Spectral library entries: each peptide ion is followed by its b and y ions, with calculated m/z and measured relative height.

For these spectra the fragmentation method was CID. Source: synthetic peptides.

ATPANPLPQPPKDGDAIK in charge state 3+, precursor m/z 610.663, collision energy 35
173.09	1	b2
252.14	2	y5²⁺
260.20	1	y2
270.14	2	b3
331.23	3	y3
341.18	3	b4
422.23	2	y8²⁺
446.26	3	y4
455.22	8	b5
470.76	9	y9²⁺
503.28	4	y5
552.28	29	b6
583.31	23	y11²⁺
618.31	3	y6
639.86	1	y12²⁺
664.35	4	b13²⁺
665.36	3	b7
688.38	55	y13²⁺
692.86	5	b14²⁺
745.40	20	y14²⁺
746.40	5	y7
750.38	5	b15²⁺
762.41	4	b8
780.92	14	y15²⁺
829.45	100	y16²⁺
842.44	4	b17²⁺
843.46	2	y8
890.47	1	b9
940.51	5	y9
987.53	1	b10
1068.57	1	y10
1084.58	1	b11
1165.62	1	y11
1212.67	1	b12
1278.71	1	y12
1384.72	1	b14
1489.80	1	y14
1499.75	1	b15

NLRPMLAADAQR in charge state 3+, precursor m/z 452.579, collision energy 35
152.09	1	y2²⁺
175.12	7	y1
187.61	1	y3²⁺
228.13	8	b2
241.15	1	b4²⁺
245.12	5	y4²⁺
280.64	21	y5²⁺
303.18	9	y2
306.67	2	b5²⁺
316.16	23	y6²⁺
363.21	23	b6²⁺
372.70	8	y7²⁺
374.21	19	y3
384.24	7	b3
398.73	77	b7²⁺
434.25	100	b8²⁺
438.22	5	y8²⁺
481.29	1	b4
486.75	2	y9²⁺
489.24	48	y4
491.76	13	b9²⁺
527.28	10	b10²⁺
560.28	39	y5
564.80	38	y10²⁺
591.31	8	b11²⁺
612.33	11	b5
621.34	5	y11²⁺
631.32	18	y6
725.41	16	b6
744.40	1	y7
796.45	11	b7
867.49	1	b8
875.44	1	y8
982.51	1	b9

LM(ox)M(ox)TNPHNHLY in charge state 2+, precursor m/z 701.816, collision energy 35
261.13	4	b2
295.17	4	y2
408.16	4	b3
429.19	1	b7²⁺
432.22	6	y3
486.21	4	b8²⁺
498.24	2	y8²⁺
509.21	6	b4
546.27	15	y4
554.74	29	b9²⁺
571.76	13	y9²⁺
611.28	100	b10²⁺
623.25	17	b5
645.27	11	y10²⁺
683.33	51	y5
720.31	2	b6
780.38	49	y6
857.36	6	b7
894.42	9	y7
971.41	4	b8
995.47	8	y8
1108.47	4	b9
1142.50	12	y9
1221.55	1	b10

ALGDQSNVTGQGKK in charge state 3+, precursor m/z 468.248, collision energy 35
147.11	1	y1
185.13	5	b2
242.15	1	b3
259.16	1	y5²⁺
309.68	1	y6²⁺
357.18	1	b4
416.24	1	y8²⁺
459.75	1	y9²⁺
485.24	1	b5
517.31	1	y5
523.78	2	y10²⁺
572.27	1	b6
581.30	1	y11²⁺
609.81	100	y12²⁺
618.36	1	y6
628.82	1	b13²⁺
666.35	1	y13²⁺
686.31	1	b7
717.43	1	y7
785.38	1	b8
831.47	1	y8

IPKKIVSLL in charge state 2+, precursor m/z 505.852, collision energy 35
211.14	2	b2
234.17	1	b4²⁺
245.19	3	y2
290.71	1	b5²⁺
332.22	2	y3
336.74	1	y6²⁺
339.24	1	b3
340.25	1	b6²⁺
383.76	27	b7²⁺
400.78	13	y7²⁺
431.29	5	y4
440.30	35	b8²⁺
449.31	100	y8²⁺
467.33	2	b4
544.37	1	y5
580.42	2	b5
672.47	4	y6
679.49	9	b6
766.52	10	b7
800.56	8	y7
879.60	3	b8
897.61	8	y8

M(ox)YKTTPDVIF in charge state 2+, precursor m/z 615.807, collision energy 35
279.17	22	y2
311.11	1	b2
321.15	1	b5²⁺
369.68	1	b6²⁺
378.24	1	y3
427.19	3	b7²⁺
439.20	2	b3
476.73	60	b8²⁺
493.27	1	y4
533.27	100	b9²⁺
540.25	1	b4
542.29	4	y9²⁺
590.32	8	y5
641.30	9	b5
691.37	1	y6
738.35	1	b6
792.41	1	y7
853.38	4	b7
920.51	2	y8
952.44	86	b8
1065.53	7	b9
1083.57	1	y9

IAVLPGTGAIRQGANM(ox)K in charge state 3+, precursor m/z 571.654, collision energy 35
185.13	5	b2
204.60	1	y3²⁺
240.12	1	y4²⁺
284.20	10	b3
294.15	1	y2
332.66	1	y6²⁺
397.28	8	b4
408.19	1	y3
410.71	1	y7²⁺
467.25	1	y8²⁺
479.23	1	y4
494.33	1	b5
502.77	1	y9²⁺
525.33	1	b11²⁺
531.28	1	y10²⁺
536.25	1	y5
551.36	1	b6
581.80	1	y11²⁺
589.36	1	b12²⁺
610.31	2	y12²⁺
617.87	1	b13²⁺
652.40	1	b7
653.39	1	b14²⁺
658.84	100	y13²⁺
664.31	1	y6
709.42	1	b8
710.41	1	b15²⁺
715.38	19	y14²⁺
764.92	89	y15²⁺
780.46	1	b9
783.92	1	b16²⁺
800.44	14	y16²⁺
820.41	1	y7
893.55	1	b10
933.49	1	y8
1004.53	1	y9
1049.65	1	b11
1162.60	1	y11

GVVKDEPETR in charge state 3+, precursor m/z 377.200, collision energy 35
138.59	1	y2²⁺
157.10	11	b2
175.12	1	y1
203.11	1	y3²⁺
250.15	1	b5²⁺
251.63	13	y4²⁺
256.17	1	b3
276.17	4	y2
314.67	3	b6²⁺
316.16	1	y5²⁺
363.20	2	b7²⁺
384.26	1	b4
405.21	3	y3
427.72	2	b8²⁺
437.72	3	y7²⁺
478.24	15	b9²⁺
487.25	100	y8²⁺
499.29	1	b5
502.26	4	y4
536.79	1	y9²⁺
628.33	6	b6
631.30	1	y5
725.38	1	b7
746.33	1	y6
854.43	1	b8

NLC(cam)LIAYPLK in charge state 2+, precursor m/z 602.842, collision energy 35
228.13	11	b2
260.20	4	y2
296.18	1	y5²⁺
352.72	1	y6²⁺
357.25	46	y3
388.16	22	b3
409.26	1	y7²⁺
489.28	24	y8²⁺
501.25	22	b4
520.31	100	y4
545.82	17	y9²⁺
591.35	55	y5
614.33	21	b5
685.37	62	b6
704.43	39	y6
817.52	33	y7
848.43	34	b7
945.49	3	b8
977.55	81	y8
1058.57	13	b9
1090.63	1	y9

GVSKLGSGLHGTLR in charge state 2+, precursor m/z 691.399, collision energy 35
244.13	6	b3
288.20	3	y2
315.18	3	b7²⁺
372.22	7	b4
377.22	2	y7²⁺
389.25	7	y3
400.24	1	b9²⁺
446.27	17	y4
449.25	6	y9²⁺
485.31	26	b5
497.28	2	b11²⁺
505.79	5	y10²⁺
542.33	11	b6
569.84	24	y11²⁺
583.33	25	y5
604.34	11	b13²⁺
613.35	49	y12²⁺
629.36	11	b7
662.89	6	y13²⁺
686.38	2	b8
696.42	4	y6
753.44	19	y7
799.47	10	b9
840.47	17	y8
897.49	100	y9
936.53	17	b10
993.55	8	b11
1010.57	55	y10
1094.60	3	b12
1138.67	5	y11
1207.68	8	b13
1225.70	3	y12

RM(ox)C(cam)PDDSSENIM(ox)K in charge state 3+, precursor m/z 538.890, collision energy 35
204.12	1	y3²⁺
232.59	1	b3²⁺
261.14	1	y4²⁺
281.12	1	b4²⁺
294.15	16	y2
304.14	6	b2
325.66	4	y5²⁺
338.63	17	b5²⁺
369.18	18	y6²⁺
396.14	43	b6²⁺
407.23	10	y3
412.69	24	y7²⁺
439.66	63	b7²⁺
464.17	30	b3
470.21	13	y8²⁺
483.18	32	b8²⁺
521.28	100	y4
547.70	4	b9²⁺
561.23	1	b4
576.25	9	y10²⁺
604.72	13	b10²⁺
650.32	49	y5
656.26	5	y11²⁺
661.26	26	b11²⁺
676.25	17	b5
729.78	1	y12²⁺
734.78	100	b12²⁺
737.35	47	y6
791.28	18	b6
824.38	17	y7
878.31	11	b7
939.41	10	y8
965.35	2	b8
1054.44	1	y9
1094.39	1	b9
1151.49	1	y10
1208.43	1	b10
1311.52	1	y11

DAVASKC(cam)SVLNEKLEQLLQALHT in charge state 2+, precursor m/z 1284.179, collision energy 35
357.18	1	b4
370.21	1	y3
441.25	4	y4
444.21	2	b5
569.30	4	y5
572.30	2	b6
573.28	1	b11²⁺
647.38	1	y11²⁺
682.39	7	y6
732.33	9	b7
758.40	1	b14²⁺
795.47	5	y7
819.37	2	b8
825.46	1	y14²⁺
886.95	1	b16²⁺
918.43	8	b9
918.51	8	y16²⁺
923.53	7	y8
943.49	2	b17²⁺
998.53	3	y17²⁺
1000.03	1	b18²⁺
1031.52	8	b10
1052.57	12	y9
1062.58	7	y18²⁺
1064.06	3	b19²⁺
1099.58	9	b20²⁺
1106.09	11	y19²⁺
1141.61	15	y20²⁺
1145.56	7	b11
1156.12	16	b21²⁺
1165.66	13	y10
1191.15	5	y21²⁺
1224.65	100	b22²⁺
1226.67	42	y22²⁺
1274.60	2	b12
1293.75	8	y11
1402.70	8	b13
1422.80	9	y12
1515.78	8	b14
1536.84	18	y13
1644.83	13	b15
1649.92	17	y14
1748.99	4	y15
1772.88	7	b16
1836.02	8	y16
1885.97	10	b17
1996.05	8	y17
1999.05	13	b18

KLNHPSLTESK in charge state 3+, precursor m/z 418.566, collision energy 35
121.60	1	b2²⁺
147.11	1	y1
182.10	1	y3²⁺
232.62	1	y4²⁺
234.14	35	y2
242.19	1	b2
247.15	1	b4²⁺
289.16	1	y5²⁺
295.67	1	b5²⁺
339.19	4	b6²⁺
356.23	1	b3
363.19	1	y3
381.21	100	y7²⁺
395.73	2	b7²⁺
446.26	3	b8²⁺
449.74	2	y8²⁺
464.24	3	y4
493.29	39	b4
506.76	4	y9²⁺
510.78	34	b9²⁺
554.29	9	b10²⁺
563.30	14	y10²⁺
577.32	7	y5
590.34	1	b5
664.35	5	y6
677.37	1	b6
761.40	5	y7
790.46	1	b7
891.50	1	b8
898.46	1	y8
1020.55	1	b9